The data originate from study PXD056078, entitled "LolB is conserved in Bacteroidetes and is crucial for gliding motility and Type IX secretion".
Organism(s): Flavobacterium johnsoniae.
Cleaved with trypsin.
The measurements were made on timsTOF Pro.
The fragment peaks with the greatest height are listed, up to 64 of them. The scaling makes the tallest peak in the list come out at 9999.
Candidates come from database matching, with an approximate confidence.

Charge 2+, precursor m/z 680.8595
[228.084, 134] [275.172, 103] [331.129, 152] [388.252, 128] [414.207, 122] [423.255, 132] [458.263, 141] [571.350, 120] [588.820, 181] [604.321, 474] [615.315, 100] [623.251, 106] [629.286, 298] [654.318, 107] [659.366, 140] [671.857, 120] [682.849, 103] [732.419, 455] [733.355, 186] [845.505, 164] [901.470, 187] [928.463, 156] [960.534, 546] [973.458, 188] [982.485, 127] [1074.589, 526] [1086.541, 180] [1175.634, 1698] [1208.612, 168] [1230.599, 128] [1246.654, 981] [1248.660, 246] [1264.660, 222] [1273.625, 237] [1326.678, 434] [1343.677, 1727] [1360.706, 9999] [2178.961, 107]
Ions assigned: 275.17 y(2)+; 388.25 y(3)+; 423.26 y(7)++; 604.32 y(5)+; 615.32 y(11)-NH3++; 629.29 b(6)+; 671.86 precursor-H2O++; 732.42 y(6)+; 845.51 y(7)+; 960.53 y(8)+; 973.46 b(9)+; 1074.59 y(9)+; 1086.54 b(10)+; 1175.63 y(10)+; 1246.65 y(11)+; 1360.71 precursor+
Best candidate: NATNDIKSEIQK - 0.99
PTMs: none
Cleavages seen: 9 of 11
Order not fixed by the main ion series: S8-E9, Q11-K12